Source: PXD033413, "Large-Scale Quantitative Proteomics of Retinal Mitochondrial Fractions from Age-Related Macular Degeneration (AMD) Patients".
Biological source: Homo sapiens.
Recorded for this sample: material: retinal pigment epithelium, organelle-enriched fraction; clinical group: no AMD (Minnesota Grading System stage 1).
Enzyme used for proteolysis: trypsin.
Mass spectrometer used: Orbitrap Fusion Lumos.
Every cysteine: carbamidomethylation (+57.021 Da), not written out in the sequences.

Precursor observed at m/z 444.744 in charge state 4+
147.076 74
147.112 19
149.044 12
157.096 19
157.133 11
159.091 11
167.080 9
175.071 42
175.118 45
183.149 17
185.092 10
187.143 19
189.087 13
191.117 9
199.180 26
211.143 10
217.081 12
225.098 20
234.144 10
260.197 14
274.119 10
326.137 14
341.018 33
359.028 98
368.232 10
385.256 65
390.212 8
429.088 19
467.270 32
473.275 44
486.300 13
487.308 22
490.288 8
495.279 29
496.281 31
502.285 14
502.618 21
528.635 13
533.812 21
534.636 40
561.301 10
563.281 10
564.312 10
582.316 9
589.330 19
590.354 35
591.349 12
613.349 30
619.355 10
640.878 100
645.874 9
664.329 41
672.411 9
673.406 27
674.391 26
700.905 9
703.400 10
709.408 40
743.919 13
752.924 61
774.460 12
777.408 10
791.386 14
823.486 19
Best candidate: SSPSHTISRPIPMPIR
Conf.: near certain
Modified residues: none
Chemical formula: C77H130N24O22S
Theoretical neutral mass: 1774.9512 Da
Species: Homo sapiens
Order not shown by the fragments: S8-R9, P10-I11, P12-M13, P14-I15
Ion assignments: 147.08 -> a2; 157.10 -> internal SP-28; 167.08 -> internal SP-18; 175.07 -> b2; 175.12 -> y1; 183.15 -> internal PI-28; 185.09 -> internal SP; 211.14 -> internal PI; 225.10 -> internal SH; 368.23 -> y3-17; 385.26 -> y3; 473.28 -> y12^3; 502.29 -> y13^3; 502.62 -> y13^3 iso1; 533.81 -> y9^2; 534.64 -> y14^3; 582.32 -> b11^2; 590.35 -> y10^2; 613.35 -> y5; 640.88 -> y11^2; 709.41 -> y12^2; 743.92 -> y13-18^2; 752.92 -> y13^2; 823.49 -> y7